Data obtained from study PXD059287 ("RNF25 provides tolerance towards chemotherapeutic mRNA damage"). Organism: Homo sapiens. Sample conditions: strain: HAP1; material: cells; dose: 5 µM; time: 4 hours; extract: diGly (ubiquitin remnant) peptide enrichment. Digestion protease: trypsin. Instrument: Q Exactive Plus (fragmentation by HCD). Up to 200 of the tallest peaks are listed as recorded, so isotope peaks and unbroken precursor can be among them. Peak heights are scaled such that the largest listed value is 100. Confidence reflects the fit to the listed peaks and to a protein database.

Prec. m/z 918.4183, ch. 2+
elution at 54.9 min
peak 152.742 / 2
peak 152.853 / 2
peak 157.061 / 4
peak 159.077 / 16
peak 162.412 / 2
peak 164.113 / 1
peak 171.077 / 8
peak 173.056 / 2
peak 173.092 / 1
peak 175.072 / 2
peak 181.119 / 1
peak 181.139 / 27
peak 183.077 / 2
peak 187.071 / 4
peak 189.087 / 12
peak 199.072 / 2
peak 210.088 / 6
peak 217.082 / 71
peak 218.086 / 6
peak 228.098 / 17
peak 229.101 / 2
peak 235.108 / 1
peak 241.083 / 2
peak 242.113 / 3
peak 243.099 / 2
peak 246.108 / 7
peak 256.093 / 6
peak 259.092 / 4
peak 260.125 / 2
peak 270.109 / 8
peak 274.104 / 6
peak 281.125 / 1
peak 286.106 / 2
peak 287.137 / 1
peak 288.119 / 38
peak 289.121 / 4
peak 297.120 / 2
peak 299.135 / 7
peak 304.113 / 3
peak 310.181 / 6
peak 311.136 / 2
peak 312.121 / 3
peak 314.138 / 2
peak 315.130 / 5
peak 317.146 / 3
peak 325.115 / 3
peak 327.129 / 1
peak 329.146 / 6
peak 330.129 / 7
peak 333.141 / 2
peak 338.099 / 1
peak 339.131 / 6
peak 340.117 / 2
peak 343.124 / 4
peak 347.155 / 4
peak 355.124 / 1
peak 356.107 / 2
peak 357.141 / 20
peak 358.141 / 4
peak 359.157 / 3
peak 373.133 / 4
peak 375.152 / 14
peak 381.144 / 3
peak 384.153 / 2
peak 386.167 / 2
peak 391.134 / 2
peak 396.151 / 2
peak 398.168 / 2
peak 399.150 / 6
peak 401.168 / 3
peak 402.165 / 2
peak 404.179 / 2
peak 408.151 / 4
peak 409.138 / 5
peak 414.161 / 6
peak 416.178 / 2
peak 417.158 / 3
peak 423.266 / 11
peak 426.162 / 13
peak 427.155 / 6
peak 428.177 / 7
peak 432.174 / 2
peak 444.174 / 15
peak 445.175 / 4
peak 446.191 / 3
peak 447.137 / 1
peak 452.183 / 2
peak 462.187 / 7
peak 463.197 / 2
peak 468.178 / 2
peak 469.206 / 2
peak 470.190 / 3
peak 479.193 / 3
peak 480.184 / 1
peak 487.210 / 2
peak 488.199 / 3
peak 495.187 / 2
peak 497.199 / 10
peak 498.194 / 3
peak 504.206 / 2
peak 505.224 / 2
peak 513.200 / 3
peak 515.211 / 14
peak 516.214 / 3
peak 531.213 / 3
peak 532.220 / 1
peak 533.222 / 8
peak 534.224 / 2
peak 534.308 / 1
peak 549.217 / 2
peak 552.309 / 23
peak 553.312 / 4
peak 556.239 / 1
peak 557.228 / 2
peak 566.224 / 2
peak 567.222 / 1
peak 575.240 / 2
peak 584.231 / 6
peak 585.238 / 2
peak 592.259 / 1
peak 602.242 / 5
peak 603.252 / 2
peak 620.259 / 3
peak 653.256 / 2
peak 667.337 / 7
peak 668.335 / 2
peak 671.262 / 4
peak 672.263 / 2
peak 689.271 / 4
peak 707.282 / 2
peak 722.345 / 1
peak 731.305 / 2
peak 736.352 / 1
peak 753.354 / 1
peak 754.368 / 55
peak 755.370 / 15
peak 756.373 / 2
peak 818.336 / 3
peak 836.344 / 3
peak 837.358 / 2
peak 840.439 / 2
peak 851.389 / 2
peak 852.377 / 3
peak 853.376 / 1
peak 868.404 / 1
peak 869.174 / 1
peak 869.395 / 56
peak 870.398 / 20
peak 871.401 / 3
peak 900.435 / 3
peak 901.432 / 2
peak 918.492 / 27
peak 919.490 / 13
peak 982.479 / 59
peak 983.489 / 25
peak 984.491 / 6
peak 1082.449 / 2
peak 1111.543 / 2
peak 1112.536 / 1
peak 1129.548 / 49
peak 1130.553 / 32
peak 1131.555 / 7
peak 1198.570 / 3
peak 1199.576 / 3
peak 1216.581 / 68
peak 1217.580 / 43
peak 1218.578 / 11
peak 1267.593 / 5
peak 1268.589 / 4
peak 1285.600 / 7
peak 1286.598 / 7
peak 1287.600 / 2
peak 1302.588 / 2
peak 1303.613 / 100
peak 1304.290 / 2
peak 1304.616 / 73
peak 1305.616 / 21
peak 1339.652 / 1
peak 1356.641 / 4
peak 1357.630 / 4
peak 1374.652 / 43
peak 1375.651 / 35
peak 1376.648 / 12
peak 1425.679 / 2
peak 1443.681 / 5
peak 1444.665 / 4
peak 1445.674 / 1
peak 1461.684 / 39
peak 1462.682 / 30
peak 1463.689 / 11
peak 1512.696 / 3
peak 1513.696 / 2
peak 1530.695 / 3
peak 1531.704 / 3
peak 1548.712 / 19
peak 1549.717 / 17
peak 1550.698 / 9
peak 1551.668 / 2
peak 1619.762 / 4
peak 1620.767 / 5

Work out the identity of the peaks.
181.139 -> y(1) +R(+6), 310.181 -> y(2) +E, 423.266 -> y(3) +L, 552.309 -> y(4) +E, 667.337 -> y(5) +D, 754.368 -> y(6) +S, 869.395 -> y(7) +D, 982.479 -> y(8) +L, 1129.548 -> y(9) +F, 1216.581 -> y(10) +S, 1303.613 -> y(11) +S, 1374.652 -> y(12) +A, 1461.684 -> y(13) +S, 1548.712 -> y(14) +S, 1619.762 -> y(15) +A, 217.082 -> b(2) +TD, 288.119 -> b(3) +A, 375.152 -> b(4) +S, 462.187 -> b(5) +S, 533.222 -> b(6) +A, 620.259 -> b(7) +S, 707.282 -> b(8) +S, 164.113 -> y(1)-NH3, 736.352 -> y(6)-H2O, 851.389 -> y(7)-H2O, 852.377 -> y(7)-NH3, 1111.543 -> y(9)-H2O, 1198.570 -> y(10)-H2O, 1285.600 -> y(11)-H2O, 1356.641 -> y(12)-H2O, 1443.681 -> y(13)-H2O, 1444.665 -> y(13)-NH3, 722.345 -> y(13)-H2O++, 1530.695 -> y(14)-H2O, 199.072 -> b(2)-H2O, 270.109 -> b(3)-H2O, 357.141 -> b(4)-H2O, 444.174 -> b(5)-H2O, 515.211 -> b(6)-H2O, 602.242 -> b(7)-H2O, 689.271 -> b(8)-H2O, 836.344 -> b(9)-H2O, 189.087 -> a(2), 260.125 -> a(3), 347.155 -> a(4), 505.224 -> a(6), 592.259 -> a(7), 157.061 -> internal SS-H2O, 159.077 -> internal AS, 175.072 -> internal SS, 187.071 -> internal DA, 228.098 -> internal ASS-H2O, 235.108 -> internal SF, 246.108 -> internal ASS, 256.093 -> internal DAS-H2O, 274.104 -> internal DAS, 317.146 -> internal ASSA, 333.141 -> internal SSAS, 447.137 -> internal DSDE, 218.086 -> b(2) isotope, 229.101 -> internal ASS-H2O isotope, 289.121 -> b(3) isotope, 358.141 -> b(4)-H2O isotope, 445.175 -> b(5)-H2O isotope, 516.214 -> b(6)-H2O isotope, 534.224 -> b(6) isotope, 553.312 -> y(4) isotope, 668.335 -> y(5) isotope, 755.370 -> y(6) isotope, 756.373 -> y(6) 2nd isotope, 853.376 -> y(7)-NH3 isotope, 870.398 -> y(7) isotope, 871.401 -> y(7) 2nd isotope, 983.489 -> y(8) isotope, 984.491 -> y(8) 2nd isotope, 1130.553 -> y(9) isotope, 1131.555 -> y(9) 2nd isotope, 1199.576 -> y(10)-H2O isotope, 1217.580 -> y(10) isotope, 1218.578 -> y(10) 2nd isotope, 1286.598 -> y(11)-H2O isotope, 1287.600 -> y(11)-H2O 2nd isotope, 1304.616 -> y(11) isotope, 1305.616 -> y(11) 2nd isotope, 1375.651 -> y(12) isotope, 1376.648 -> y(12) 2nd isotope, 1445.674 -> y(13)-NH3 isotope, 1462.682 -> y(13) isotope, 1463.689 -> y(13) 2nd isotope, 1531.704 -> y(14)-H2O isotope, 1549.717 -> y(14) isotope, 1620.767 -> y(15) isotope

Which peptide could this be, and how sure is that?
TDASSASSFLDSDELER(+6) 0.99

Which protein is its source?
RNA-binding protein 39 (RBM39, Q14498), residues 330 to 346.

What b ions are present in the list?
b2, b3, b4, b5, b6, b7 and b8.

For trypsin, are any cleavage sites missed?
No missed sites.